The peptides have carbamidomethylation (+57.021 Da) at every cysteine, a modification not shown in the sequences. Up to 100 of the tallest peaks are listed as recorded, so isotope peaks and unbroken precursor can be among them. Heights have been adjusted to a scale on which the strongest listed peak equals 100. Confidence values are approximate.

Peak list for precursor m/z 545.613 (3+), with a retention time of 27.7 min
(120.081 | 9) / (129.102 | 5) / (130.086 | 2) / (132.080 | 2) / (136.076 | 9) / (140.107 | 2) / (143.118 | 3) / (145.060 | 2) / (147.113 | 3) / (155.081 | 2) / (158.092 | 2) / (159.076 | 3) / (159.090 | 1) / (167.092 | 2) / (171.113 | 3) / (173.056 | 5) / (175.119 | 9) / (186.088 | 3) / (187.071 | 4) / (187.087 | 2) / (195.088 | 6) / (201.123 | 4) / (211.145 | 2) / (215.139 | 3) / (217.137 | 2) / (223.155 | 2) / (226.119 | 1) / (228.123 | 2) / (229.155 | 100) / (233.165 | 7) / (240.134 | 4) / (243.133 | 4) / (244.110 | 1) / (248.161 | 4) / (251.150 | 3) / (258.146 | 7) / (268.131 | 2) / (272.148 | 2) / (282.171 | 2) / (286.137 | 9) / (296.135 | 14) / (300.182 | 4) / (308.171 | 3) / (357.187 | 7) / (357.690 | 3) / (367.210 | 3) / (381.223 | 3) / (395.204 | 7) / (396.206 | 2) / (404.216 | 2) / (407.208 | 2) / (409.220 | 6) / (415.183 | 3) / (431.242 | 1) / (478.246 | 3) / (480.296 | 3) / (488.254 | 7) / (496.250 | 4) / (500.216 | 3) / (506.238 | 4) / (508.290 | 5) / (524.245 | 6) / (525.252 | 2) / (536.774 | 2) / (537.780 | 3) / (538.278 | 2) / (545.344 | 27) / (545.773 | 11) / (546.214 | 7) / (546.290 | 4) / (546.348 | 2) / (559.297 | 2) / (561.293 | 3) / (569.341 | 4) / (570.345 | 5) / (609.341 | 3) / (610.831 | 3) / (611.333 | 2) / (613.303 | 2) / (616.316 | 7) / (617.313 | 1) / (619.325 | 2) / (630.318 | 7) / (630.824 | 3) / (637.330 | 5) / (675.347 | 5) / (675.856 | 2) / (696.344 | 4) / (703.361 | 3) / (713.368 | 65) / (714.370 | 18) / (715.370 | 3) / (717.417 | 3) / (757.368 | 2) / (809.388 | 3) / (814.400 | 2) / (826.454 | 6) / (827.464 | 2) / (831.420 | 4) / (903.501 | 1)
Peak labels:
y(1): 175.12
y(4): 431.24
y(5): 488.25
y(6): 559.30
y(7): 616.32
y(8): 713.37
y(8)++: 357.19
y(9): 826.45
y(12)++: 561.29
y(13)++: 610.83
y(14)++: 675.35
b(2): 173.06
b(3): 286.14
b(4): 415.18
b(8): 809.39
y(1)-NH3: 158.09
y(8)-NH3: 696.34
b(3)-H2O: 268.13
a(2): 145.06
a(3): 258.15
int(GAG): 186.09
int(PGA): 226.12
int(TGH): 296.14
int(GHI): 308.17
int(VTGH): 395.20
int(TGHI): 409.22
y(8)++ isotope: 357.69
int(VTGH) isotope: 396.21
y(13)++ isotope: 611.33
y(8) isotope: 714.37
y(8) 2nd isotope: 715.37
y(9) isotope: 827.46
Top hit: DGLEVTGHIPGAGGAQR
P(correct): 0.99
PTMs: none
Formula: C68H111N23O24
Bond coverage: 11 of 16
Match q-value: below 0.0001
Source protein: TonB-dependent receptor (MXAN_6579, Q1CY23)
Residues: 309-325
Species: Myxococcus xanthus
Precursor neutral mass: 1633.817 Da

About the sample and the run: Sample: Myxococcus xanthus DK 1622. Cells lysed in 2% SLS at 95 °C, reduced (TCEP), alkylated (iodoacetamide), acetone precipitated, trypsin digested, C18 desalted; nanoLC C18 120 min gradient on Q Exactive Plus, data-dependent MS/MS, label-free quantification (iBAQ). Conditions of this sample: strain: DK1622 derivative. The protein sample was treated with trypsin for digestion.